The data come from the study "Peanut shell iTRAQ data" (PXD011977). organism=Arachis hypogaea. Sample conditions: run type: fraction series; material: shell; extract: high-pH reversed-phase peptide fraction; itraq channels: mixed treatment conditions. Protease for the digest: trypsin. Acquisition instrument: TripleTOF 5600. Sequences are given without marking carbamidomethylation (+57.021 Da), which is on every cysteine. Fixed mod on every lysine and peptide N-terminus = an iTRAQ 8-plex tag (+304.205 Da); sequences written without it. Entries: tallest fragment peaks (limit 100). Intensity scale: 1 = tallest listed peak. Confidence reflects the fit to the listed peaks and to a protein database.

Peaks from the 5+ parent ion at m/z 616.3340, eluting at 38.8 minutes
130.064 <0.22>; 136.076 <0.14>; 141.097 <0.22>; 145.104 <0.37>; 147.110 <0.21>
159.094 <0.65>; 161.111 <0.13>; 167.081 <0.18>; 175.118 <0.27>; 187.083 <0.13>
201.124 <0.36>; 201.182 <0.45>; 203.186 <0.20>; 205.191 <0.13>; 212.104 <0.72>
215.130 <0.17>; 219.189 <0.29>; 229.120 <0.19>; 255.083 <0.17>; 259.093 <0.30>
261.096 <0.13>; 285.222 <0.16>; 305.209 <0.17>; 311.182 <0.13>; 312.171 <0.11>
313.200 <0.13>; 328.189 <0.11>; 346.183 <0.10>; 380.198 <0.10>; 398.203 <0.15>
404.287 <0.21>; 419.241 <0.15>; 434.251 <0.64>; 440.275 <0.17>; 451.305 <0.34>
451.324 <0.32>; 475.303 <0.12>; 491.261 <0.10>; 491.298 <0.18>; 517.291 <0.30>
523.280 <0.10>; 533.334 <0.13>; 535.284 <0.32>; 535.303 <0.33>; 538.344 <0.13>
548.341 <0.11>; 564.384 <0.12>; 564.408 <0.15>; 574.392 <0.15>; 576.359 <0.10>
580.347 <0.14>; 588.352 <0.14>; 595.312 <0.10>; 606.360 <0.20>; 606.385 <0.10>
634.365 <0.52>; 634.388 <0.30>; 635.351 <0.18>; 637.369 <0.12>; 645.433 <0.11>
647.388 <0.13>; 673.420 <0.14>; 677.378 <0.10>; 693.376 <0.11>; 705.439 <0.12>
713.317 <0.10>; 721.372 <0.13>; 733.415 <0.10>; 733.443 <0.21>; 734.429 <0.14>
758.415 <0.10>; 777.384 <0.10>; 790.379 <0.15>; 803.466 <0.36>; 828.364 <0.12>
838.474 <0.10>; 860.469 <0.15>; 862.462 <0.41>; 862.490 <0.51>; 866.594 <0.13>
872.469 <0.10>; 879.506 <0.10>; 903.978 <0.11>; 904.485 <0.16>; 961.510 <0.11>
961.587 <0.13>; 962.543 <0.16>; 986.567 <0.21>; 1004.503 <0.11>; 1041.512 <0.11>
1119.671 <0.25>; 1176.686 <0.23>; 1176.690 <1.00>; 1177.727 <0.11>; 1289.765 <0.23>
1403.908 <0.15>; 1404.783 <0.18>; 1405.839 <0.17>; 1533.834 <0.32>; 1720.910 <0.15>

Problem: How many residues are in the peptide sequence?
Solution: It has 22 residues.

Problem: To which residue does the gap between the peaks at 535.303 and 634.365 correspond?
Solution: They sit 99.062 apart, and that matches valine (V) (residue mass 99.068).

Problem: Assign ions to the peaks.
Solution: 175.118 (y1 +R); 1119.671 (y7); 1176.690 (y8 +G); 1289.765 (y9 +I); 1404.783 (y10 +D); 1533.834 (y11 +E); 860.469 (y12++ +W); 903.978 (y13++ +S); 434.251 (b1 +E); 535.303 (b2 +T); 634.365 (b3 +V); 733.443 (b4 +V); 862.490 (b5 +E); 580.347 (y8-NH3++); 758.415 (y11-H2O++); 517.291 (b2-H2O); 606.385 (a3); 705.439 (a4); 398.203 (int(PNVS)); 713.317 (int(PNVSWE)); 159.094 (immonium W); 305.209 (intact tag); 904.485 (y13++ 13C)

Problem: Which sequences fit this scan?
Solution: ETVVEVPNVSWEDIGGLENVKR (firm, 99%)